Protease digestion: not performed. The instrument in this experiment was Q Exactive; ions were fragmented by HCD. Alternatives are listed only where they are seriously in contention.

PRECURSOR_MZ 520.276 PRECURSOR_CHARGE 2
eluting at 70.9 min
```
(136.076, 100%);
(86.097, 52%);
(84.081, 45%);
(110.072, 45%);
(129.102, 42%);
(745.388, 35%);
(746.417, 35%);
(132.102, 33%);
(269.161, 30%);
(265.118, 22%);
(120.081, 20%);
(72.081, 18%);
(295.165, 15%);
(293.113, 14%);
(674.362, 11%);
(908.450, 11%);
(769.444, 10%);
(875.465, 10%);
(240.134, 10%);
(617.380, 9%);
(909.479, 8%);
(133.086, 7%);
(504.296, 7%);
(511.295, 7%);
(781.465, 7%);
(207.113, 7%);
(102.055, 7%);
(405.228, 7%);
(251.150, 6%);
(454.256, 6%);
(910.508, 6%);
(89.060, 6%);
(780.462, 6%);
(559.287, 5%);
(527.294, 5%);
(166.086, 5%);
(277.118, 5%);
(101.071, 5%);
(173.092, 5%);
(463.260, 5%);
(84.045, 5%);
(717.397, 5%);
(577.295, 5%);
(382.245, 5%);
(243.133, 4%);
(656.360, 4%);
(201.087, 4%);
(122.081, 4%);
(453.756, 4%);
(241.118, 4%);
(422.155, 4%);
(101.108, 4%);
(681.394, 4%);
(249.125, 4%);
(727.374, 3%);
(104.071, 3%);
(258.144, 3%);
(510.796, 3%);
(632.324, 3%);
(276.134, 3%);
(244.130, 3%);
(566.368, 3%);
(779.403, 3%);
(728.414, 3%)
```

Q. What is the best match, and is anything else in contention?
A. KDFVSPAYL, almost certain, 98%

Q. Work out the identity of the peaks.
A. 132.102: y1+ | 295.165: y2+ | 463.260: y4+ | 244.130: b2+ | 577.295: b5+ | 745.388: b7+ | 908.450: b8+ | 559.287: b5-H2O+ | 727.374: b7-H2O+ | 101.108: a1+ | 717.397: a7+ | 72.081: Imm-V | 84.081: Imm-K-NH3 | 86.097: Imm-L/I | 120.081: Imm-F | 136.076: Imm-Y
Further peaks fit a co-eluting peptide: KEVDALLHL (2+, m/z 519.30): 258.144: b2+ | 269.161: y2+ | 382.245: y3+ | 566.368: y5+ | 656.360: b6+ | 681.394: y6+ | 769.444: b7+ | 780.462: y7+